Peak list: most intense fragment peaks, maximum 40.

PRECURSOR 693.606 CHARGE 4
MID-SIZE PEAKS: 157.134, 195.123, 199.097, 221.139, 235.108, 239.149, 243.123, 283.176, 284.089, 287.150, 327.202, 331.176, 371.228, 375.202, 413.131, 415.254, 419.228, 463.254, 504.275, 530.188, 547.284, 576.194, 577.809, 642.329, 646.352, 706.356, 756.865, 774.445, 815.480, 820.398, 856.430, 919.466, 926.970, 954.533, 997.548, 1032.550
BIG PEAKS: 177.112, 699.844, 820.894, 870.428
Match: RRDGVFIYFEDNAGVIVNNKGEMK, probability 0.90
Matched intensity: 47%
Bonds covered: 10 of 23
Observed mass: 2770.395 Da
Residues whose order the peaks leave open: R1-Y8, A13-G14, N19-K24
Marked peaks:
ion	m/z
IVN internal	327.202
b(8)(2+)	504.275
b(9)(2+)	577.809
b(10)(2+)	642.329
b(11)(2+)	699.844
y(6)	706.356
b(12)(2+)	756.865
y(7)	820.398
b(14)(2+)	820.894
b(15)(2+)	870.428
y(8)	919.466
b(16)(2+)	926.970
y(9)	1032.550

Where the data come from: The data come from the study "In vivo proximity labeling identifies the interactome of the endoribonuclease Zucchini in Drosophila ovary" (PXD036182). This sample is of Drosophila melanogaster origin. Sample conditions: material: ovary; genotype: transgenic Zucchini-TurboID; treatment: bait: Zucchini-TurboID; extract: streptavidin-enriched biotinylated peptides. Enzymatic digestion was performed using trypsin. Which instrument and fragmentation? Orbitrap Eclipse and HCD.